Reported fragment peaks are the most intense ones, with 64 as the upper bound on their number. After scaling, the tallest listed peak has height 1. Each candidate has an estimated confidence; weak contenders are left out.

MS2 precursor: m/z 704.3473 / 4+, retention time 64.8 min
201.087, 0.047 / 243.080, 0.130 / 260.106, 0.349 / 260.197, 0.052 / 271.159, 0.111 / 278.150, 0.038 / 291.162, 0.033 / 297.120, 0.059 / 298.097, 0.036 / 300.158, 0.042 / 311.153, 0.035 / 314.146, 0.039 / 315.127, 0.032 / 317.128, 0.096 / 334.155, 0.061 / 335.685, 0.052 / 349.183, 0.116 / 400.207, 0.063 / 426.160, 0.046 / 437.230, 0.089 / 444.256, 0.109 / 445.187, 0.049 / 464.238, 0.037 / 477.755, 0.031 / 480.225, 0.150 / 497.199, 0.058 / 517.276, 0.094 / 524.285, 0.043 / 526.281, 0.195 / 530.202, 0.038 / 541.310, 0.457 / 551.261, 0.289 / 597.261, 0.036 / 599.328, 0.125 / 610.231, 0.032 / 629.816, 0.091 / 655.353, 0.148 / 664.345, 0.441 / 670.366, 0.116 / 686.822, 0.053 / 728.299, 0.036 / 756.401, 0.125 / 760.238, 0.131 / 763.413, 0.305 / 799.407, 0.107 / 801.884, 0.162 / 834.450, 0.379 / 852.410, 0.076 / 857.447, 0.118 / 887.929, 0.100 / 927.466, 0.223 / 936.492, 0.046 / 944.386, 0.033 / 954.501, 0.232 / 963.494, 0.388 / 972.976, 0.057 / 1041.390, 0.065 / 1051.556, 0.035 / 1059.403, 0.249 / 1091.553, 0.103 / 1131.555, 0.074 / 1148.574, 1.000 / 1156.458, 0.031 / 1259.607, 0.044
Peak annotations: y2 = 260.20, y15++ = 801.88, y16++ = 852.41, y17++ = 887.93, y19++ = 972.98, b7 = 599.33, b8 = 670.37, b8++ = 335.69, b9 = 799.41, b9++ = 400.21, b11 = 927.47, b11++ = 464.24, b15++ = 655.35, b7-H2O++ = 291.16
Call: RAAAASAAEAGIATPGTEGERDSDDALLK, probability 0.90
Intensity explained: 16% | Backbone bonds with an ion: 10 of 28 | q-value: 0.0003

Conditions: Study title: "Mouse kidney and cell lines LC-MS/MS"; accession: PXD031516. The sample comes from Mus musculus. Sample details: genotype: wild type. The peptides come from proteins digested with trypsin. The spectra were recorded with HCD fragmentation.